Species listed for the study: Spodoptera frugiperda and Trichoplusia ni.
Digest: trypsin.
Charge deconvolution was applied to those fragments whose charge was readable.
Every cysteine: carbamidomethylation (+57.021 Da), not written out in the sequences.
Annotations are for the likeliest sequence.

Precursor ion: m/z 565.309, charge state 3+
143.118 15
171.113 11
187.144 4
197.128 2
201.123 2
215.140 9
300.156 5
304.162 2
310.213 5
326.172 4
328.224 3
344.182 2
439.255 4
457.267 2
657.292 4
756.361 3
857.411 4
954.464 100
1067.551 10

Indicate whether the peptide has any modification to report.
None.

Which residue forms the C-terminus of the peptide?
Arginine, R.

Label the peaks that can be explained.
304.162 (y2) | 657.292 (y5) | 756.361 (y6) | 857.411 (y7) | 954.464 (y8) | 1067.551 (y9) | 171.113 (b2) | 300.156 (b3) | 143.118 (a2) | 187.144 (int(LT-CO)) | 197.128 (int(LT-H2O)) | 201.123 (int(TV)) | 215.140 (int(LT)) | 310.213 (int(LTL-H2O)) | 326.172 (int(ELT-H2O)) | 328.224 (int(LTL)) | 344.182 (int(ELT)) | 457.267 (int(ELTL))

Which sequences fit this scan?
AVELTLIPTVSHEER
Match probability: 0.99

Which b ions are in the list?
b2 and b3.

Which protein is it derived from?
Exportin-5 (LOC118263828, A0A9R0EG88, Spodoptera frugiperda), residues 24 to 38; the same sequence is also encoded elsewhere (other genes: 2).